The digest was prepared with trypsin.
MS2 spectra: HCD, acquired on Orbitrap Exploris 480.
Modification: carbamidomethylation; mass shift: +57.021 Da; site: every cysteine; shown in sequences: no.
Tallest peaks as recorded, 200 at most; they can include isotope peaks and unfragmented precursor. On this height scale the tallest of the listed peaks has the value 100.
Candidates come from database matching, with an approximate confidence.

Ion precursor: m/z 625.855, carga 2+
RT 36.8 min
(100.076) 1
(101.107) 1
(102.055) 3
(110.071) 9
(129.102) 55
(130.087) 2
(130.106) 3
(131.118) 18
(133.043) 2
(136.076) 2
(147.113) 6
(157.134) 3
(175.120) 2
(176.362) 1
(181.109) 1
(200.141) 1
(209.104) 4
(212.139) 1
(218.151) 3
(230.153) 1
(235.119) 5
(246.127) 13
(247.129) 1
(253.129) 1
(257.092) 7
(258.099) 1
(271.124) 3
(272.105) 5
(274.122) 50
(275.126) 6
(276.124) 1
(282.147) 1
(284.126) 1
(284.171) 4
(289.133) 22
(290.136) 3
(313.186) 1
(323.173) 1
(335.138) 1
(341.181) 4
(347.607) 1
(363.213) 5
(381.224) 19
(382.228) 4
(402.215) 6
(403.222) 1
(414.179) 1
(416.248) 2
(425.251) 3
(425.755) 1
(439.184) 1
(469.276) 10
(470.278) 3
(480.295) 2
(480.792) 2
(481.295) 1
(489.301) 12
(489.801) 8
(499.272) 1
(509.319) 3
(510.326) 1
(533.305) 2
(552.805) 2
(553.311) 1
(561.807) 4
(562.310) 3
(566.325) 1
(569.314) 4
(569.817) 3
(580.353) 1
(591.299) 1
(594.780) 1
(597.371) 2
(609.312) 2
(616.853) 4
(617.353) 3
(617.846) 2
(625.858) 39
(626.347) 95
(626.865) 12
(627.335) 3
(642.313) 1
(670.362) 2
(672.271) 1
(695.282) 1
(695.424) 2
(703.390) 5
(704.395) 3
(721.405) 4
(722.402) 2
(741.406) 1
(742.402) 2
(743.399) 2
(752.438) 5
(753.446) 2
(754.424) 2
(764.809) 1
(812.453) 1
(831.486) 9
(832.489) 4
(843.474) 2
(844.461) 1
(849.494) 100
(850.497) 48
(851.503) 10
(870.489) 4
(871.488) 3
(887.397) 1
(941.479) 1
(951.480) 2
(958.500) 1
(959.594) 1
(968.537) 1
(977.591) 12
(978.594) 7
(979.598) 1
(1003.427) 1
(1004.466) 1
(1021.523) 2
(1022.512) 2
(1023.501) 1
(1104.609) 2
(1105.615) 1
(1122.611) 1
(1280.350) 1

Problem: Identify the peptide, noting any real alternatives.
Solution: LCKPGSVKPHK, 99%

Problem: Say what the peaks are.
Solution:
849.49 y8
129.10 y1-H2O
274.12 b2
850.50 y8 isotope
625.86 prec++
289.13 internal-CK
381.22 y3
246.13 a2
977.59 y9
489.30 y9++
851.50 y8 2nd isotope
469.28 internal-PGSVK
110.07 imm H
831.49 y8-H2O
489.80 y9++ isotope
978.59 y9 isotope
275.13 b2 isotope
402.22 b3
147.11 y1
752.44 y7
235.12 internal-PH
363.21 y3-H2O
832.49 y8-H2O isotope
341.18 internal-PGSV
870.49 b8
284.17 y2
616.85 prec-H2O++
382.23 y3 isotope
569.31 y10++
617.35 prec-H2O++ isotope
509.32 y4
290.14 internal-CK isotope
130.11 y1-H2O isotope
425.25 y8++
871.49 b8 isotope
470.28 internal-PGSVK isotope
569.82 y10++ isotope
742.40 b7
130.09 y1-NH3
480.79 y9-NH3++
753.45 y7 isotope
480.30 y9-H2O++
1104.61 b10
695.42 y6
743.40 b7 isotope
133.04 imm C(cam)
416.25 y8-H2O++
552.81 b10++
403.22 b3 isotope
247.13 a2 isotope
499.27 b4
510.33 y4 isotope
1105.62 b10 isotope
979.60 y9 2nd isotope
101.11 imm K
959.59 y9-H2O
425.76 y8++ isotope
553.31 b10++ isotope
481.30 y9-NH3++ isotope

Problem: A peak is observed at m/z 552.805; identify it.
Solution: m/z 552.805 = b10++; the first 10 residues (LCKPGSVKPH), charge 2+.

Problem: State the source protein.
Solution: Elongation factor Tu (tuf1, Q1MIE3, Rhizobium johnstonii), residues 290 to 300 (shared; other genes: 1).

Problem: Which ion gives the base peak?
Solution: The signal at m/z 849.494 corresponds to y8, namely the last 8 residues (PGSVKPHK), charge 1+.

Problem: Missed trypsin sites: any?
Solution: Missed sites: 0.